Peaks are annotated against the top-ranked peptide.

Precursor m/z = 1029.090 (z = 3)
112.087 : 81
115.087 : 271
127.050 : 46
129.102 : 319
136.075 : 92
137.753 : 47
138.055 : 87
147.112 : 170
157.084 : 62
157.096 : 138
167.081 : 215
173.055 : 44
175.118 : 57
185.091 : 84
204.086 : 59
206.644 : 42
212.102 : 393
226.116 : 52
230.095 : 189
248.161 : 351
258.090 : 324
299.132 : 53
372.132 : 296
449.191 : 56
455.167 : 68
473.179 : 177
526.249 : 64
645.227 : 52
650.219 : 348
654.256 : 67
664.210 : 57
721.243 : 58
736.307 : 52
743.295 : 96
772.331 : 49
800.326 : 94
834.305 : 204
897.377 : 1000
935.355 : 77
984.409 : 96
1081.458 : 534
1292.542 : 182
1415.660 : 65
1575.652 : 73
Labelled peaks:
Imm-R-NH3 112.087
y1-H2O 129.102
Imm-Y 136.075
y1 147.112
internal SP-CO 157.096
internal SP-H2O 167.081
b2 173.055
internal SP 185.091
internal PN 212.102
internal PC[+57.0215]-CO 230.095
y2 248.161
internal PC[+57.0215] 258.090
internal NSP 299.132
internal PC[+57.0215]N 372.132
y8++ 449.191
internal PC[+57.0215]NT 473.179
y4 526.249
b6 645.227
internal PGGC[+57.0215]YD 650.219
y6 743.295
y7 800.326
y8 897.377
y9 984.409
y10 1081.458
y12 1292.542
First choice: GDPC[+57.0215]NTIC[+57.0215]C[+57.0215]REDLNSPNPSPGGC[+57.0215]YDTK with an M+1 precursor
Confidence: good
Not ruled out: n/a
Modifications: carbamidomethylation on C4, carbamidomethylation on C8, carbamidomethylation on C9 and carbamidomethylation on C23
Explained intensity: 78%
Cleavages seen: 11 of 26
Protein: Phospholipase B-like 1 (PLBD1, Q6P4A8)
Residues: 467-493
Measured neutral mass: 3084.248 Da (M+1 peak)
Stretches of unproven order: G1-D2, P3-T6, I7-S15, P16-N17, G22-C23, Y24-D25

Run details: Taxon: Homo sapiens. Recorded for this sample: material: peripheral blood mononuclear cells; treatment: untreated control; extract: cytoplasmic proteins; method: LC-MS/MS, Q Exactive. Digestion was done with trypsin. Fragmentation = HCD.